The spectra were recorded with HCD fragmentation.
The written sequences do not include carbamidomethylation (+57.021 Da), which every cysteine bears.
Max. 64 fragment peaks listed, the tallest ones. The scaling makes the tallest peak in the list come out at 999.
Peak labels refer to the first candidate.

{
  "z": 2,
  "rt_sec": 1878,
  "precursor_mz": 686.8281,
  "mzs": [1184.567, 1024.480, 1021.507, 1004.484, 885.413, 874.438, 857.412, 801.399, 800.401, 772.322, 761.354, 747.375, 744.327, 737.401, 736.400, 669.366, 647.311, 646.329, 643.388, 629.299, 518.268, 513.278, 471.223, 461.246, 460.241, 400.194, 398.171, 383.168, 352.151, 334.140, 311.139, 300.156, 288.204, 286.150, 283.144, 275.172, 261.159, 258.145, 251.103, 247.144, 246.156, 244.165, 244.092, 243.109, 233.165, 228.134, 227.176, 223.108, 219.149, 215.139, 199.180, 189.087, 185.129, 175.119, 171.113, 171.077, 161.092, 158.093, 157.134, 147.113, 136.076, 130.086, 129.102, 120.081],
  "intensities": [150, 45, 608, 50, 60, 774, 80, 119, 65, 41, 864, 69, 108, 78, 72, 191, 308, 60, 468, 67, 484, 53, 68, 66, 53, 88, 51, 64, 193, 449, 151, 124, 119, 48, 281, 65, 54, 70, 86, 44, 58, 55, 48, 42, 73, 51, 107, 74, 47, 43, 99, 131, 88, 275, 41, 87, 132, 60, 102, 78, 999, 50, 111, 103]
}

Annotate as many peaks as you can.
120.08 → imm. F
136.08 → imm. Y
158.09 → y1-NH3+
161.09 → a2+
171.08 → b2-H2O+
175.12 → y1+
189.09 → b2+
223.11 → int(SY-CO)
228.13 → int(LN)
233.17 → int(FL-CO)
244.09 → int(NE)
246.16 → y2+
251.10 → int(SY)
261.16 → int(FL)
283.14 → int(YF-CO)
311.14 → int(YF)
334.14 → b3-H2O+
352.15 → b3+
398.17 → int(SYF)
461.25 → y4+
518.27 → y5+
629.30 → y6-H2O+
647.31 → y6+
744.33 → y7-NH3+
761.35 → y7+
857.41 → y8-NH3+
874.44 → y8+
1004.48 → y9-NH3+
1021.51 → y9+
1184.57 → y10+

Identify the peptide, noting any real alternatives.
TSYFLNEGSQAR (very strong)

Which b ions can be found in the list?
b2 and b3.

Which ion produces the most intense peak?
m/z 136.076 represents imm. Y, namely the immonium ion of tyrosine.